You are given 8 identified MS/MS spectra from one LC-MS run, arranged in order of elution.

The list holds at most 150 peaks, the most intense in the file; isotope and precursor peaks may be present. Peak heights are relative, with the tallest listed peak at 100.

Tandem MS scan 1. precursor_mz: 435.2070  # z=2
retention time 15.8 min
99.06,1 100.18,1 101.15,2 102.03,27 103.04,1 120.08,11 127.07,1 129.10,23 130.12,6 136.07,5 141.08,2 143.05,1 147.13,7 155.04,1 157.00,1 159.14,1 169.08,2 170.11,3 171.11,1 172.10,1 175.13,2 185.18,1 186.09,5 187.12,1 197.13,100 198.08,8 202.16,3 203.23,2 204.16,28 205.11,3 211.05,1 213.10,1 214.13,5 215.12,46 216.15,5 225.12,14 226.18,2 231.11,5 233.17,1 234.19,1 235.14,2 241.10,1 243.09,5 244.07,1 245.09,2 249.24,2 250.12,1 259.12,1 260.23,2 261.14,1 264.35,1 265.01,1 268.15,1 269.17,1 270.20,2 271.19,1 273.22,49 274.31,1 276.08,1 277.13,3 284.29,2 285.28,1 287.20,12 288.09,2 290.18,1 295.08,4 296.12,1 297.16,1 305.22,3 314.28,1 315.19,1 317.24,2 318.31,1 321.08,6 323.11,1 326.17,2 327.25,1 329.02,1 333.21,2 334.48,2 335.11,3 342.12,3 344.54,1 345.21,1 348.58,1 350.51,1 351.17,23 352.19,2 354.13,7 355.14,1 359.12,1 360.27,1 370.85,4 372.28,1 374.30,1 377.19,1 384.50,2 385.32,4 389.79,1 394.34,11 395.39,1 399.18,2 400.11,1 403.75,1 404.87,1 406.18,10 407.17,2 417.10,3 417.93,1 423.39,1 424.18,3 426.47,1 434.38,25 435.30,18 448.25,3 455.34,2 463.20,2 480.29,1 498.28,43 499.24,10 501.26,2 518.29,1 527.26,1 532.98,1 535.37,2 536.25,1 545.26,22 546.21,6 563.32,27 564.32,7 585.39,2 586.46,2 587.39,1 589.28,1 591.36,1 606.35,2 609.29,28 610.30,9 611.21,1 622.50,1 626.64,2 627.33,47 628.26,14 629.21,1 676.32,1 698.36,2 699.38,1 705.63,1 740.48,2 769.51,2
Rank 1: EIEFM[+15.9949]GK
Assignment confidence: near certain, 99%
Protein match: Multifunctional fusion protein (tpiA, B8I4U5)
Fragment annotation:
- y5, 627.33
- a2, 215.12
- y4, 498.28
- y5-H2O, 609.29
- y2, 204.16
- a1, 102.03
- y1-H2O, 129.10
- y3, 351.17
- y5 M+1, 628.26
- b2-H2O, 225.12
- immonium F, 120.08
- y4 M+1, 499.24
- y1, 147.13
- b3-H2O, 354.13
- b2, 243.09
- y3 M+1, 352.19
- b3-H2O M+1, 355.14

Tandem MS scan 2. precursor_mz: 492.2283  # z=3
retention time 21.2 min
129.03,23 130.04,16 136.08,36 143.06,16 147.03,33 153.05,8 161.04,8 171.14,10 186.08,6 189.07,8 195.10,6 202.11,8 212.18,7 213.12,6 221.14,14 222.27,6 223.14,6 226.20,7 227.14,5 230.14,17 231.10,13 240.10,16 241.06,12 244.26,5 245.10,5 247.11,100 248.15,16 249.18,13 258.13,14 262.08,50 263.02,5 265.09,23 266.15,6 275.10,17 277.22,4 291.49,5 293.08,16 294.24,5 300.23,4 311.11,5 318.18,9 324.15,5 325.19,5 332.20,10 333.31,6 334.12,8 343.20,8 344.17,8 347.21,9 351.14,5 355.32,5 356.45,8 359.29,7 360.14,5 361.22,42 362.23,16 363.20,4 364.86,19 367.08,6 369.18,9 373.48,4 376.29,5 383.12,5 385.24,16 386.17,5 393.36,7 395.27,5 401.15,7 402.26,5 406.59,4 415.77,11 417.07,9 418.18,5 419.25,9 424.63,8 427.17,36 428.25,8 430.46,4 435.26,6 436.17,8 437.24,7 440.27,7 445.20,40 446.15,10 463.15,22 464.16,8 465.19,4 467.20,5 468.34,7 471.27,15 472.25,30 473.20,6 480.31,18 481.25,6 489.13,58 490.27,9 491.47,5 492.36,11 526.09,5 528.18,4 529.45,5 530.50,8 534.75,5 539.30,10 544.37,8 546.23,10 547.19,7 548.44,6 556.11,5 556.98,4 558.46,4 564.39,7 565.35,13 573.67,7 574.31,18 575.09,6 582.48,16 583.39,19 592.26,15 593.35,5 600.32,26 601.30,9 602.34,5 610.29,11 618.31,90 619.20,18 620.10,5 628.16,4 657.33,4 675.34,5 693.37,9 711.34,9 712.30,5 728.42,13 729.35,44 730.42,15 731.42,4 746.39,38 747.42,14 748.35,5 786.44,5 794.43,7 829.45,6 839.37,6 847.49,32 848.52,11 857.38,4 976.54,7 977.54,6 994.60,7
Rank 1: EYSTFTQEQVDK
Assignment confidence: near certain, 99%
Protein match: Aldehyde-alcohol dehydrogenase (Ccel_3198, B8I0G2)
Fragment annotation:
- y5, 618.31
- y4, 489.13
- y2, 262.08
- b6, 729.35
- y3, 361.22
- y6, 746.39
- immonium Y, 136.08
- y1, 147.03
- y7, 847.49
- y4-NH3, 472.25
- y5-H2O or a5, 600.32
- a2, 265.09
- b4-H2O, 463.15
- y5 M+1, 619.20
- b2-H2O, 275.10
- b2, 293.08
- y4-H2O, 471.27
- b6 M+1, 730.42
- y10(2+), 592.26
- y6 M+1, 747.42
- y7 M+1, 848.52
- b5-H2O, 610.29
- b6-H2O, 711.34
- y4 M+1, 490.27
- b4-H2O M+1, 464.16
- y3-H2O, 343.20
- y4-NH3 M+1, 473.20
- b7, 857.38

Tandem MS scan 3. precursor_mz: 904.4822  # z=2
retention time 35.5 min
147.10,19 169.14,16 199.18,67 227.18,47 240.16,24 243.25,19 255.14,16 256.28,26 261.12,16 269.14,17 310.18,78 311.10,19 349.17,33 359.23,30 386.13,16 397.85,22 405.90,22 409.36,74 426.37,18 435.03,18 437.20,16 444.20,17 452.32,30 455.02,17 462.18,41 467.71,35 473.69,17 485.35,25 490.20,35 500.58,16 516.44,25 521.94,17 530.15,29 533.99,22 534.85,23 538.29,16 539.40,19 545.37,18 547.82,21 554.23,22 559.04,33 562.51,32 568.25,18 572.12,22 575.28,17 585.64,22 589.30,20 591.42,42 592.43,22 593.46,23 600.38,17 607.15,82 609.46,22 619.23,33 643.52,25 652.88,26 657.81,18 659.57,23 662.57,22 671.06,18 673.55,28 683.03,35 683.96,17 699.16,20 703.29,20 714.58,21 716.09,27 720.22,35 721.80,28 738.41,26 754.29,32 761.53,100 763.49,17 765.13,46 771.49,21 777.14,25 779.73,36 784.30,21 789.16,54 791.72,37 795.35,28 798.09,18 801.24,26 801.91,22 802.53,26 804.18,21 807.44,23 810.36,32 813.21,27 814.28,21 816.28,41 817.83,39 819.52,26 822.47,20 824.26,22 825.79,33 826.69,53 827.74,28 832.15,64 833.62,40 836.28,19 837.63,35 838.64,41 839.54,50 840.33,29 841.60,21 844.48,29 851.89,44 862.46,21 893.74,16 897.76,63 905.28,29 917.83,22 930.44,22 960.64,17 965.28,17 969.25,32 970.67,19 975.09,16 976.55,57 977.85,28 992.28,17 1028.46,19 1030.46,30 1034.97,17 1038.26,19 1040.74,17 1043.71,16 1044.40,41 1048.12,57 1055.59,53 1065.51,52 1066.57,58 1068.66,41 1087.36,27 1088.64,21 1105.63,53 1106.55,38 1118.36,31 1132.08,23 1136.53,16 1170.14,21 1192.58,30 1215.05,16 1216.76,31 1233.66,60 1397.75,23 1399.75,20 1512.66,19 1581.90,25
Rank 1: LIAGGYQENTPAAIVYK
Assignment confidence: near certain, 99%
Protein match: Precorrin-4 C11-methyltransferase (Ccel_1272, B8I0Q3)
Fragment annotation:
- y7, 761.53
- y2, 310.18
- y3, 409.36
- a2, 199.18
- y11, 1233.66
- y9, 976.55
- y10, 1105.63
- b2, 227.18
- y10 M+1, 1106.55
- y8-H2O, 844.48
- y15, 1581.90
- y5, 593.46
- y8, 862.46
- b7, 703.29
- b14, 1399.75
- y1, 147.10
- b6, 575.28

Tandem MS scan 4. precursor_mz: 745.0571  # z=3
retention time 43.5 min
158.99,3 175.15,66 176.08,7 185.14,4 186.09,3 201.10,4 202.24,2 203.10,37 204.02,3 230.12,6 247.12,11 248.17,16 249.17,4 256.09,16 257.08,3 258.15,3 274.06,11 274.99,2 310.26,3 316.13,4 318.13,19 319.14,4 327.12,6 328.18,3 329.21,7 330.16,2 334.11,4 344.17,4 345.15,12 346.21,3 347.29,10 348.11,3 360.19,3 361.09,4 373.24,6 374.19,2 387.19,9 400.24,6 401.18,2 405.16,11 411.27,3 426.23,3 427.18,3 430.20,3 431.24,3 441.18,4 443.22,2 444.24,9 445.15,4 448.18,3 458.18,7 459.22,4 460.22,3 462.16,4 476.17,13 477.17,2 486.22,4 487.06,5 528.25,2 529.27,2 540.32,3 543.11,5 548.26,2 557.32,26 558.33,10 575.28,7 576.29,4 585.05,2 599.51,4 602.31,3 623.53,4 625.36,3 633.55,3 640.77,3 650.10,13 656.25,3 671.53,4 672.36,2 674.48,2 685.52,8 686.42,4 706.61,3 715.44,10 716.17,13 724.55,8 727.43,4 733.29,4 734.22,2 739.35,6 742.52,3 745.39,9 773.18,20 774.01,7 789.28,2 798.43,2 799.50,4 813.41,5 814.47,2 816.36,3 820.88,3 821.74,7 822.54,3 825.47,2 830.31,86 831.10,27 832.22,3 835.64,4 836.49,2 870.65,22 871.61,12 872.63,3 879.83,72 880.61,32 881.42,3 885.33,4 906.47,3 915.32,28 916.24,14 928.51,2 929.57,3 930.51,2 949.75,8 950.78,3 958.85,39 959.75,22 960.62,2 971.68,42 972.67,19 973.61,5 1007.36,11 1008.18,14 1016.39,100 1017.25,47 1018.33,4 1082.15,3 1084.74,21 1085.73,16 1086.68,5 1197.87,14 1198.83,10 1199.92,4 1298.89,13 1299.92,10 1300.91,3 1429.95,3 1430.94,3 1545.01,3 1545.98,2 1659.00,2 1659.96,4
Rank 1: AMDSAVNDMTLITGQKPIVTK
Assignment confidence: near certain, 99%
Protein match: Large ribosomal subunit protein uL5 (rplE, B8I7Z1)
Fragment annotation:
- y19(2+), 1016.39
- y15(2+), 830.31
- y16(2+), 879.83
- a2, 175.15
- y9, 971.68
- y18(2+), 958.85
- b2, 203.10
- y17(2+), 915.32
- y5 or b6-H2O, 557.32
- y8, 870.65
- y10, 1084.74
- y14(2+), 773.18
- y9 M+1, 972.67
- b3, 318.13
- y2, 248.17
- y10 M+1, 1085.73
- y11, 1197.87
- y12(2+), 650.10
- b5, 476.17
- y12, 1298.89
- b7(2+), 345.15
- y8 M+1, 871.61
- b4, 405.16
- y12 M+1, 1299.92
- y13(2+), 715.44
- y3, 347.29
- y11 M+1, 1198.83
- b4-H2O, 387.19
- y6, 685.52
- b5-H2O, 458.18
- y3-H2O, 329.21
- b2-H2O, 185.14
- y11(2+), 599.51
- y6 M+1, 686.42
- y13 M+1, 1430.94
- y13, 1429.95
- y14, 1545.01
- y15, 1659.00
- b5 M+1, 477.17
- y14 M+1, 1545.98

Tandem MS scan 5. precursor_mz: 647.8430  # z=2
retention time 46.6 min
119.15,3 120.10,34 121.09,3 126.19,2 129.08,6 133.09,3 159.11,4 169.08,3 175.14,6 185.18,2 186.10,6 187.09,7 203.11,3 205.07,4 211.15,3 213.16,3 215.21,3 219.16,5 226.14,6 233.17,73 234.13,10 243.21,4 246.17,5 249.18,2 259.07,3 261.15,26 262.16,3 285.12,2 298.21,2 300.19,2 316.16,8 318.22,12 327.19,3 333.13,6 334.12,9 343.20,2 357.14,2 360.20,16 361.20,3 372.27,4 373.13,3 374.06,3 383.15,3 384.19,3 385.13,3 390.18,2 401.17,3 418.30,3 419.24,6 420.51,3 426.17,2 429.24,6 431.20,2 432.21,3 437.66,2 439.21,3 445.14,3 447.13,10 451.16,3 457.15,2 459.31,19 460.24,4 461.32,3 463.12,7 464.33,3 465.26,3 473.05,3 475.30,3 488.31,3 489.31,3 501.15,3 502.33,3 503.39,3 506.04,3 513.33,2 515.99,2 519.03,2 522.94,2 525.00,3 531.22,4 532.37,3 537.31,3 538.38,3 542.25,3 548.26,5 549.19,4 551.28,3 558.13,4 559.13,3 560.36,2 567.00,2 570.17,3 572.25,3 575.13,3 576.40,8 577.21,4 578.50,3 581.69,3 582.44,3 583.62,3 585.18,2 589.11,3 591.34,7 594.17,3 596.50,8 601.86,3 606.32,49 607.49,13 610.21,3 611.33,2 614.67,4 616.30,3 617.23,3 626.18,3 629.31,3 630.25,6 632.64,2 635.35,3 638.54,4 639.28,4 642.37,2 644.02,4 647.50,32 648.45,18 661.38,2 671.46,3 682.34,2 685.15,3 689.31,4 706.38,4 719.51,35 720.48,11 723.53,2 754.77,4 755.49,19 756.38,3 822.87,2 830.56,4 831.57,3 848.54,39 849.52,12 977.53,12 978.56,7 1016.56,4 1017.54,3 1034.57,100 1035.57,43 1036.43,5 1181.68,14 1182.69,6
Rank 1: LFGEEIFVNAR
Assignment confidence: near certain, 99%
Protein match: RNA-metabolising metallo-beta-lactamase (Ccel_1759, B8I2W7)
Fragment annotation:
- y9, 1034.57
- a2, 233.17
- y5, 606.32
- y9 M+1, 1035.57
- y7, 848.54
- y6, 719.51
- immonium F, 120.10
- b2, 261.15
- y4, 459.31
- y3, 360.20
- y10, 1181.68
- y5 M+1, 607.49
- b3, 318.22
- y8, 977.53
- y7 M+1, 849.52
- y6 M+1, 720.48
- b4, 447.13
- b5, 576.40
- y8 M+1, 978.56
- a4, 419.24
- y1, 175.14
- b4-H2O, 429.24
- y10 M+1, 1182.69
- y2, 246.17
- b6, 689.31
- b2-H2O, 243.21
- y4 M+1, 460.24
- y9-H2O, 1016.56
- b5 M+1, 577.21
- y3 M+1, 361.20
- b3-H2O, 300.19
- y3-NH3, 343.20

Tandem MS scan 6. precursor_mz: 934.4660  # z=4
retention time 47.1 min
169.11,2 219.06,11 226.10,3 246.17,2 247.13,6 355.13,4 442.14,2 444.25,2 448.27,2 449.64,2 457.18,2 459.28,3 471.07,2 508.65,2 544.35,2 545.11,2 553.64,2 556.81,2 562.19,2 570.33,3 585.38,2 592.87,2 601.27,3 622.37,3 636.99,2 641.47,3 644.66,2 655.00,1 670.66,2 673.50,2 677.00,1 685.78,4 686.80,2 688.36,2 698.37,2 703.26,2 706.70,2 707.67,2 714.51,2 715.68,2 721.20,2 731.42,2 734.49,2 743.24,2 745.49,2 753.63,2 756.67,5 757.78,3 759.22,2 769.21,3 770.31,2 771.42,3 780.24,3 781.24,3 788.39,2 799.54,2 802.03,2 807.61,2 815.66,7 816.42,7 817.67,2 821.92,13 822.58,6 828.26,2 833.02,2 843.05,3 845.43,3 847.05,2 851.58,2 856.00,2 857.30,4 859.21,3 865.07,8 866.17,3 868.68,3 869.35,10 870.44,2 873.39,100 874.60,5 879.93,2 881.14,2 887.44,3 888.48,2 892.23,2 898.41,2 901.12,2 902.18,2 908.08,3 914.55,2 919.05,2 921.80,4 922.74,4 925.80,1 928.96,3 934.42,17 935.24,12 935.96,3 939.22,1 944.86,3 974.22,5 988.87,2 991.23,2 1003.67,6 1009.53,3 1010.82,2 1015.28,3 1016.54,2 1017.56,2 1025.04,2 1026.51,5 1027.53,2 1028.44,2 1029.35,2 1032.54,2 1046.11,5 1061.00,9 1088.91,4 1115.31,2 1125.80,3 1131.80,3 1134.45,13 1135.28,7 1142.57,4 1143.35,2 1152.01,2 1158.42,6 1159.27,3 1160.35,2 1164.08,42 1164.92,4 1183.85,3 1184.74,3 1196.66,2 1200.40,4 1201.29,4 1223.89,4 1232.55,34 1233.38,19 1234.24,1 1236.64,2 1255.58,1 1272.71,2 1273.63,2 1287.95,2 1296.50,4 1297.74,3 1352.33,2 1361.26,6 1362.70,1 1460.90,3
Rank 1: M[+15.9949]VPQESQAQEQPVFDYLVANVGKKPGM[+15.9949]PADTTVK
Assignment confidence: near certain, 98%
Protein match: Pyruvate:ferredoxin oxidoreductase (Ccel_0016, B8I3S7)
Fragment annotation:
- y23(2+), 1232.55
- y21(2+), 1134.45
- y23(3+), 821.92
- a2, 219.06
- b8-H2O, 869.35
- y20(2+), 1061.00
- y17(2+), 865.07
- b2, 247.13
- y11-H2O, 1142.57
- b5, 601.27
- y22(2+), 1183.85
- b8, 887.44
- y10, 1032.54
- b11, 1272.71
- y7, 731.42
- b8-H2O M+1, 870.44
- b11 M+1, 1273.63
- b8 M+1, 888.48

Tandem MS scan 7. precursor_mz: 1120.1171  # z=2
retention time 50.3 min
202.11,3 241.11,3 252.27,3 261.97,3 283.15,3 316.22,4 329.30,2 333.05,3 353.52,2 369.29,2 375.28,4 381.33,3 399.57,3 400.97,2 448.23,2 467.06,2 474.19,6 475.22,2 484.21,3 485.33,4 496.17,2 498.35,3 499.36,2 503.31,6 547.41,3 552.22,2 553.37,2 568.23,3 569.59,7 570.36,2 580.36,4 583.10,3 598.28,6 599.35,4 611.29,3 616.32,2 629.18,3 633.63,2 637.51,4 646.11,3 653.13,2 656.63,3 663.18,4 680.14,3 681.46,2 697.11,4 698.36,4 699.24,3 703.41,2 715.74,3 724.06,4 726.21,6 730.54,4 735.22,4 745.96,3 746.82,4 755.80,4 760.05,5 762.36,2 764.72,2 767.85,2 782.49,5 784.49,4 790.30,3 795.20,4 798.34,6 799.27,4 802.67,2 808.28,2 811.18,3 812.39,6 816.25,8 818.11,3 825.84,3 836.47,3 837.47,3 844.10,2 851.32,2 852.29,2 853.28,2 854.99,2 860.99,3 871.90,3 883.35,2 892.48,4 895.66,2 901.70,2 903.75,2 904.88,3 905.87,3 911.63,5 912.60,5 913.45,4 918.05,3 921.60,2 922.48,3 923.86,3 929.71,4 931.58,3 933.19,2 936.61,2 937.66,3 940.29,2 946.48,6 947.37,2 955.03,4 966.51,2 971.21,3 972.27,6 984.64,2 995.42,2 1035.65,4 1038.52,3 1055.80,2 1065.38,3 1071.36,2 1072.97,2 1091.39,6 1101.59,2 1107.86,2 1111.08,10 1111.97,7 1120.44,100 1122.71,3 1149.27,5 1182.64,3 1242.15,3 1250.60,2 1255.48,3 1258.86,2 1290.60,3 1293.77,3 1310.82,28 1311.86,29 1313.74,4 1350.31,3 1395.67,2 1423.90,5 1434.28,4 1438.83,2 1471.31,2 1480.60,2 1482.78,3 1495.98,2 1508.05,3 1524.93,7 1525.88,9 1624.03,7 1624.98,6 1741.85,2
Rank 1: NSVDSLVTIPNDRLLQVVEK
Assignment confidence: near certain, 99%
Protein match: Cell division protein FtsZ (ftsZ, B8I3X7)
Fragment annotation:
- y11, 1310.82
- parent-H2O(2+), 1111.08
- y13, 1524.93
- y14, 1624.03
- b5, 503.31
- b6-H2O, 598.28
- y14 M+1, 1624.98
- b9-H2O, 911.63
- y12, 1423.90
- b9, 929.71
- b5-H2O, 485.33
- y3, 375.28
- y11-NH3, 1293.77
- b3-H2O, 283.15
- b2, 202.11
- b11-H2O, 1122.71
- b6, 616.32
- a9, 901.70
- y8, 984.64
- y16-H2O(2+), 903.75

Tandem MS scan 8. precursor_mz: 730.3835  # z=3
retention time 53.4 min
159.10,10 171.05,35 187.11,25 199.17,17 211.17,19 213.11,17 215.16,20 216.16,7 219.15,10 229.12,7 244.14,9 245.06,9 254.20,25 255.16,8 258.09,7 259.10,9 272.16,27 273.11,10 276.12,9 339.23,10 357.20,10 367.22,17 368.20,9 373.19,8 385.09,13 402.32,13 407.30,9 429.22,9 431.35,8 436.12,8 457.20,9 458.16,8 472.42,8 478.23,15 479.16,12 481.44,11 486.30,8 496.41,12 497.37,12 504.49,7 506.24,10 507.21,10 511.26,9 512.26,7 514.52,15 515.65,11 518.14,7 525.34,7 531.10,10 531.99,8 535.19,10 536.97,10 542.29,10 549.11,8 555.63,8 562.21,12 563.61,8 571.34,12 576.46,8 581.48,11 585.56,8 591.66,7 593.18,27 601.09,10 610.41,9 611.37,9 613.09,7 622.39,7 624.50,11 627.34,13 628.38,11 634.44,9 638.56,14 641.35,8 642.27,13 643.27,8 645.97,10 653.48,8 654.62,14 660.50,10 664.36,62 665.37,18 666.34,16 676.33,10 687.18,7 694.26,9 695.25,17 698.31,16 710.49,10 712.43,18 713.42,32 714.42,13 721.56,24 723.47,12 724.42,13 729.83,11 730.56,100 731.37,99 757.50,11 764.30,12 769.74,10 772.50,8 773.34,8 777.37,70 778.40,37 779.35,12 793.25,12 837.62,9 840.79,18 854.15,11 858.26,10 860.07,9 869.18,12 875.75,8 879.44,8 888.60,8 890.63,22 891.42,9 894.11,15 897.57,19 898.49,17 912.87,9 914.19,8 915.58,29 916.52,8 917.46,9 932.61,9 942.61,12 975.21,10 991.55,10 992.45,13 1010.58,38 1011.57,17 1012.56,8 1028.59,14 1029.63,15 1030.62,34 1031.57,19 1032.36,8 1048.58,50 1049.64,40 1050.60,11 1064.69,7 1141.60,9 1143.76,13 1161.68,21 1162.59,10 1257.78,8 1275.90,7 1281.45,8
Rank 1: VATISANEELIGTLIADAMEK
Assignment confidence: near certain, 99%
Fragment annotation:
- y7, 777.37
- y6, 664.36
- y10, 1048.58
- y10 M+1, 1049.64
- y7 M+1, 778.40
- b2, 171.05
- b9, 915.58
- b3, 272.16
- y5, 593.18
- b3-H2O, 254.20
- y8, 890.63
- y11, 1161.68
- y6 M+1, 665.37
- y4, 478.23
- b10, 1028.59
- b11(2+), 571.34
- y11(2+), 581.48
- y9, 991.55
- y11 M+1, 1162.59
- y3, 407.30
- b11, 1141.60
- y2, 276.12
- b9 M+1, 916.52

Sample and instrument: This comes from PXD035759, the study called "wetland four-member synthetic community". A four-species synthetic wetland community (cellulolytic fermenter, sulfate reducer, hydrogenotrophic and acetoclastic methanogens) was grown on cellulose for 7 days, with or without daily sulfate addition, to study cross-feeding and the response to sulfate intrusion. Sample conditions: organism: Ruminiclostridium cellulolyticum + Desulfovibrio vulgaris + Methanospirillum hungatei + Methanosaeta concilii; strain: H10 + Hildenborough + JF-1 + GP6; material: cells (quad-culture cell pellet); medium: modified VM medium with 10 g/L cellulose. Digestion was done with trypsin. Mass spectrometer: LTQ Orbitrap Elite. Fragmentation method: HCD. Fragment m/z values are accurate only to about 0.5.